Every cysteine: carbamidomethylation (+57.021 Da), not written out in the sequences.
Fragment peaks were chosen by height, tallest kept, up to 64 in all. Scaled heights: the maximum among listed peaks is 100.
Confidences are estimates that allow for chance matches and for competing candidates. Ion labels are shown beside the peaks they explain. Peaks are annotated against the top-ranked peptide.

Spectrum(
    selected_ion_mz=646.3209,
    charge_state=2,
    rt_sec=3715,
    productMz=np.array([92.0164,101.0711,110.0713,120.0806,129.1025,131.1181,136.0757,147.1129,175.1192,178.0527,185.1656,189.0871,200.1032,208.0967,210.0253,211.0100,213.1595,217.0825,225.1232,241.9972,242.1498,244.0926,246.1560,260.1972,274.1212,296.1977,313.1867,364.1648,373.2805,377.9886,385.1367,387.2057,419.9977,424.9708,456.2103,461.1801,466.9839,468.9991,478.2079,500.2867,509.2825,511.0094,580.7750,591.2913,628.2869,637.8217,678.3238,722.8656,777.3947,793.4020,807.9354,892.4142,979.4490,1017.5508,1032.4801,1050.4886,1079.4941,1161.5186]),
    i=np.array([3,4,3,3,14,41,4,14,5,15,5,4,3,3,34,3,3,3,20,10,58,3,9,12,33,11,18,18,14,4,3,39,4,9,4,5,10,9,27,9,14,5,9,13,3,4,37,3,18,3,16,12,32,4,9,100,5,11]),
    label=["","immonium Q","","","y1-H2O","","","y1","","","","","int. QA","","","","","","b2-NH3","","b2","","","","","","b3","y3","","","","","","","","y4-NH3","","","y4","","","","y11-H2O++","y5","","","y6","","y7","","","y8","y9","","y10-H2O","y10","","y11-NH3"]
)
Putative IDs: {"IQASDVSINCGK": "99%"}
PTMs: only the fixed ones; Molecular formula: C52H90N16O20S; Monoisotopic mass: 1290.6238 Da; Precursor mass error: +2.7 ppm; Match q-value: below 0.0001; Neutral mass: 1290.627 Da

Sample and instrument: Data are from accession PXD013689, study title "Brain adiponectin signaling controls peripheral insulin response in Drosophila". Sample from Drosophila melanogaster. Digested with trypsin. Acquisition was done on Q Exactive.